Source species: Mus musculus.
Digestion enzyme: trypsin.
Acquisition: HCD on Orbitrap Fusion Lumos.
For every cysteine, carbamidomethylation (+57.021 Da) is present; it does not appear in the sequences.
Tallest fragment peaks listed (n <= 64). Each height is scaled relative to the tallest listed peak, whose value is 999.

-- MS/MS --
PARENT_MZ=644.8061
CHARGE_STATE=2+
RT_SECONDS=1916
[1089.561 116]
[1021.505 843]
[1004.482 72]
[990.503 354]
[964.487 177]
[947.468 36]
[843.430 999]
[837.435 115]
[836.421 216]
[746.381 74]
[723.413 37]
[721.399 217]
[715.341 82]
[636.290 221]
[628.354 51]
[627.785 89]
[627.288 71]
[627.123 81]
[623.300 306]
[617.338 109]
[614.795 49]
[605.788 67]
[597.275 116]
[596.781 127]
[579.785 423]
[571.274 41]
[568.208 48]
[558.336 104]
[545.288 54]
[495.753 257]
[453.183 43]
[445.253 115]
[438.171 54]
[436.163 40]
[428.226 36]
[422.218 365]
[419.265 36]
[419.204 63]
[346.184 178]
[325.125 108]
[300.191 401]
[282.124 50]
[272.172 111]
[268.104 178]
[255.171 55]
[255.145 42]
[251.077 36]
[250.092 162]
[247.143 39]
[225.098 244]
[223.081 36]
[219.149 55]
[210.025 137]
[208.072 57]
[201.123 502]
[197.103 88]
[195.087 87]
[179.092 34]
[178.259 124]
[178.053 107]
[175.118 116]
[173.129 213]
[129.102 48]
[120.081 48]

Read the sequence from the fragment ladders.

The precursor at m/z 644.8061, charge 2+, has a neutral mass of 1287.598 Da.

y ions: C-terminus first, starting mass water plus a proton (19.018):
y1 175.118: +156.100 = R
y3 346.184: +171.066 = tentatively G + N, order unknown
y4 445.253: +99.069 = V
y5 558.336: +113.083 = L/I
y6 721.399: +163.063 = Y
y7 836.421: +115.022 = D
y8 964.487: +128.066 = Q
y9 1021.505: +57.018 = G
Going from the last y ion to the whole peptide (MH+): 267.10 = an unread stretch

b ions read from the N-terminal end; the starting point is a proton (1.007):
b? 268.104: +267.097 = an unread stretch
b? 325.125: +57.021 = G
b? 453.183: +128.058 = Q
b? 568.208: +115.025 = D

These singly charged ions give only part of the sequence: <267.097>GQDYLV<171.066>R. Read L as L or I.

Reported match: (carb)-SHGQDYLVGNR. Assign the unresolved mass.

Gap 267.097 -> (carb)-SH (267.097)
Gap 171.066 -> GN (171.064)
Total: 1287.596 Da calculated, 1287.598 Da from the precursor.

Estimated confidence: 85%
Explained peaks: {"y1": 175.118, "y3": 346.184, "y4": 445.253, "y5": 558.336, "y6": 721.399, "y7": 836.421, "y8": 964.487, "y9": 1021.505, "y10++": 579.785, "b2": 268.104, "b3": 325.125, "b4": 453.183, "b5": 568.208, "y4-NH3": 428.226, "y8-NH3": 947.468, "y9-NH3": 1004.482, "y10-NH3++": 571.274, "b2-H2O": 250.092, "b4-NH3": 436.163, "precursor-NH3++": 636.290, "internal-HGQD": 438.171}